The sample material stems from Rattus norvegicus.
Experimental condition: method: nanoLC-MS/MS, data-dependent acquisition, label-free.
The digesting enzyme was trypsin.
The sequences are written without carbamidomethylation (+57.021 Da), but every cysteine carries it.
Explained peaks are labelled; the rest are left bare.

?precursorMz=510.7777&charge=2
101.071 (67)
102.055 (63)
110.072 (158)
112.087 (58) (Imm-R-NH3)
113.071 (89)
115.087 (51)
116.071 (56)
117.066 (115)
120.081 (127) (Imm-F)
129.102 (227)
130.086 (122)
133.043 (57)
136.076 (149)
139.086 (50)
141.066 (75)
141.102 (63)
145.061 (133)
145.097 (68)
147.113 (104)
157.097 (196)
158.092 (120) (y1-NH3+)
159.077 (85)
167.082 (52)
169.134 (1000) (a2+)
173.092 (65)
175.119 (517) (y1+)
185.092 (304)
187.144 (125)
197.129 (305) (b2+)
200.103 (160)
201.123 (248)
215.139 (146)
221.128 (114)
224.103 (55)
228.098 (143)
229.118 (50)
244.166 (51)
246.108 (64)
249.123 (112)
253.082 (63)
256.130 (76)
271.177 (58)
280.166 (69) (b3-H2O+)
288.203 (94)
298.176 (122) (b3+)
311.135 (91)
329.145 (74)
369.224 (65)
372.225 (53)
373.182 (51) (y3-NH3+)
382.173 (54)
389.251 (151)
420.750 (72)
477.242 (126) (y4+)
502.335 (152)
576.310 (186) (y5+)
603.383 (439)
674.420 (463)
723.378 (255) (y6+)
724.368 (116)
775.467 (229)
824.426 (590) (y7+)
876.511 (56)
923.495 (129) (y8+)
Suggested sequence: PVTFVSNTR
Confidence: very strong
Also possible: n/a
Modifications: none
Molecular formula: C45H73N13O14
Calculated mass: 1019.5400 Da
Precursor error: +0.8 ppm
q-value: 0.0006
Protein: Beta-glucuronidase (Gusb, P06760)
Protein positions: 474-482
Residues the ladder does not order: S6-T8